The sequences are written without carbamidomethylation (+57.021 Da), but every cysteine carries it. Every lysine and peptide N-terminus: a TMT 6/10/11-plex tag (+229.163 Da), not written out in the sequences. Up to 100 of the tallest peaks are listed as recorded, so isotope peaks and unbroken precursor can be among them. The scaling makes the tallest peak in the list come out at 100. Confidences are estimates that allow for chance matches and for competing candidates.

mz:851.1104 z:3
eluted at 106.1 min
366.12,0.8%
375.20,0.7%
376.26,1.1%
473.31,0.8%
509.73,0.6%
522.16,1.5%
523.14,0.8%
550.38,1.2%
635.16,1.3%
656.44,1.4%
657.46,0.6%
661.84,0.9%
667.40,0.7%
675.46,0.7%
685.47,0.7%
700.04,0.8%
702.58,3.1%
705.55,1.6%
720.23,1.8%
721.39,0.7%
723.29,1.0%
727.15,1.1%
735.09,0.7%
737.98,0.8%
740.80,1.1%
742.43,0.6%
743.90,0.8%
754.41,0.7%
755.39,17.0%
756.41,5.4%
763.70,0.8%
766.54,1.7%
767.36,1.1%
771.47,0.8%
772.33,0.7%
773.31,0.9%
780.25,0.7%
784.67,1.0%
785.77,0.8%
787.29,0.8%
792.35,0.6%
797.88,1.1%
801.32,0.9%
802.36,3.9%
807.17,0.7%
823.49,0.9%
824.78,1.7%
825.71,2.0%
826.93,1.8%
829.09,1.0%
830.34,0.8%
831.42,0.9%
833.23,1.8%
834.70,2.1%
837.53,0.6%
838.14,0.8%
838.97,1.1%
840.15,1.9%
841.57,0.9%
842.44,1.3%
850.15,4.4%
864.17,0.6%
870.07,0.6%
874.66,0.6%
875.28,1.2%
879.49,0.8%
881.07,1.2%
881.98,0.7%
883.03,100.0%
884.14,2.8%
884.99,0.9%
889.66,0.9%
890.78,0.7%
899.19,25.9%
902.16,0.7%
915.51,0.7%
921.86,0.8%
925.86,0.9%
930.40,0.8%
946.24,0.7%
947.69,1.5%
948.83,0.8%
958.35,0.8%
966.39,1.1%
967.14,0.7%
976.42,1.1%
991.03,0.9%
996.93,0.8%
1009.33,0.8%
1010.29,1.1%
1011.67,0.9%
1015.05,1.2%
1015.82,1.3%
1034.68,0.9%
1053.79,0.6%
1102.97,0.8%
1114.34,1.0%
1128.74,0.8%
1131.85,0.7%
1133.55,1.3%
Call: TIVLVPS[Phospho]PLGQQQDMIFEAR (confidence 90%)
Molecular formula: C108[13C]4H185N27[15N]O35PS
Calculated monoisotopic mass: 2550.3120 Da
Precursor mass error: -1.0 ppm
Share of listed intensity explained: 20%
Backbone bonds with an ion: 1 of 19
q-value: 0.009
Observed mass: 2550.309 Da
Fragment ions:
899.19: y15++
755.39: b5
834.70: b6-H2O
756.41: b5 M+1

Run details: The sample derives from Homo sapiens. Sample details: strain: HEK293T; material: cells; extract: phosphopeptide enrichment (Fe-NTA); fraction: 6. Proteins were cut into peptides with trypsin. Recorded with CID fragmentation (instrument: Orbitrap Fusion Lumos). Fragments were measured at unit resolution, so match them within 0.5 m/z.